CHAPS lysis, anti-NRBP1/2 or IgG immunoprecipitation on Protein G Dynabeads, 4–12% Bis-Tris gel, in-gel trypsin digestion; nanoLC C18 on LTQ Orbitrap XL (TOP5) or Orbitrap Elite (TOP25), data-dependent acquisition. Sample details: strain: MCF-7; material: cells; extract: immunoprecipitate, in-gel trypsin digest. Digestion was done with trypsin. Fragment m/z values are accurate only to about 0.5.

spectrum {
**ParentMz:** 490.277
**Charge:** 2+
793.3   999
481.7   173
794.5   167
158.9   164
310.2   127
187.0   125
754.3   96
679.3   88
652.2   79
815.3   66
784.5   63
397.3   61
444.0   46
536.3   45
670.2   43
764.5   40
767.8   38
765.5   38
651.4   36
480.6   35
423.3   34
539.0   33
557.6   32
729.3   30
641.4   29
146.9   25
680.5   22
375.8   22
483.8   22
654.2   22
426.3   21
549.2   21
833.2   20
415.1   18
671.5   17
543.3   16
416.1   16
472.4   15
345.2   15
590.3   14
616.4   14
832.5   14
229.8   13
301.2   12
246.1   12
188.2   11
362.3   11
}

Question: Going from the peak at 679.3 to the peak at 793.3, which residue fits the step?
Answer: The spacing comes out at 114.0. That corresponds to asparagine (N), residue mass 114.0.

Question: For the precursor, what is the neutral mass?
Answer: Neutral mass: 978.539 Da; formula: (m/z − 1.00728) × 2.

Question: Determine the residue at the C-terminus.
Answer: K = lysine.

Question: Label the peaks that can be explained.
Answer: y1 +K at 146.9, y2 +Y at 310.2, y3 +I at 423.3, y4 +L at 536.3, y5 +E(+14.02) at 679.3, y6 +N at 793.3, y6²⁺ at 397.3, b2 +SV at 187.0, b4 +NE(+14.02) at 444.0, b6 +LI at 670.2, b4-H2O at 426.3, b6-H2O at 652.2, b7-H2O at 815.3, a2 at 158.9, y5+i at 680.5, y6+i at 794.5

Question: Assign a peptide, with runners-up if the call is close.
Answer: SVNE(+14.02)LIYK [very likely, 90%]

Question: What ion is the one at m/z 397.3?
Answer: Assignment for m/z 397.3: y6²⁺, i.e. the last 6 residues (NELIYK), charge 2+.

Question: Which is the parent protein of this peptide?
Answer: Large ribosomal subunit protein uL30 (RPL7, P18124), residues 149 to 156.

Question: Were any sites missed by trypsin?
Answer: There are none.

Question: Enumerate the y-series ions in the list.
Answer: y1, y2, y3, y4, y5 and y6.